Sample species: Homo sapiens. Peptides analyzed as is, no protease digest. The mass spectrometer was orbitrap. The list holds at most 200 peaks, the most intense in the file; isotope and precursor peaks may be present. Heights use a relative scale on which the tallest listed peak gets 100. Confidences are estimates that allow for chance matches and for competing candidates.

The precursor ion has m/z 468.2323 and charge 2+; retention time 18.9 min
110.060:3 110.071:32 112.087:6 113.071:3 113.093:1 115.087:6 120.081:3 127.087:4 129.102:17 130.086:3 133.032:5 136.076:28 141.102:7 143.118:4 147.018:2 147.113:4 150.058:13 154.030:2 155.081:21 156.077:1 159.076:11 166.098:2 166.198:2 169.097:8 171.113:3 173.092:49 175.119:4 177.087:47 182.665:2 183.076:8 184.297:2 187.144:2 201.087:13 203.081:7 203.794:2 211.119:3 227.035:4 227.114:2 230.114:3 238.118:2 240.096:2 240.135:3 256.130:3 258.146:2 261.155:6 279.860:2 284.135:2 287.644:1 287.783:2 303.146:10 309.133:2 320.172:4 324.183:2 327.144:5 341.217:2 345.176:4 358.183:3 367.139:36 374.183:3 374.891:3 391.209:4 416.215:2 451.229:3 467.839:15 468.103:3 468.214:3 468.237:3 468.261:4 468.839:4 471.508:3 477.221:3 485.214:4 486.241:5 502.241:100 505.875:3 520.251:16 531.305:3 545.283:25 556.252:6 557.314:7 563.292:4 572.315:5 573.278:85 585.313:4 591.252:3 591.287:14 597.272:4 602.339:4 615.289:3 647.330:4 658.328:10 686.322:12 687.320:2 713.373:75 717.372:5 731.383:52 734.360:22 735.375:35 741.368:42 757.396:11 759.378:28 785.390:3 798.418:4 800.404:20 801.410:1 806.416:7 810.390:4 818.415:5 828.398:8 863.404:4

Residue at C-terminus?
Residue: alanine (A).

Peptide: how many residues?
Peptide length = 9 residues.

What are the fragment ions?
502.241 [b4-H2O], 573.278 [b5-H2O], 731.383 [a7], 173.092 [a2], 177.087 [y2], 741.368 [b7-H2O], 735.375 [y7], 136.076 [imm Y], 759.378 [b7], 520.251 [b4], 591.287 [b5], 201.087 [b2], 159.076 [y2-H2O], 169.097 [internal AP], 183.076 [b2-H2O], 828.398 [b8-H2O], 806.416 [y8], 141.102 [internal AP-CO], 112.087 [imm R-NH3], 572.315 [y6], 717.372 [y7-H2O], 563.292 [a5], 345.176 [y4], 391.209 [internal AYR], 320.172 [internal YR], 230.114 [y3-H2O], 256.130 [internal PAS], 240.135 [internal APA], 416.215 [y5], 238.118 [internal PAS-H2O]

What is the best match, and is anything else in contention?
EAYRAPASA
Chance of being right: 0.99
Likely also present: AESGRGQVM (2+), giving 150.058 [y1], 647.330 [y6], 686.322 [b7], 734.360 [y7], 785.390 [b8], 863.404 [y8]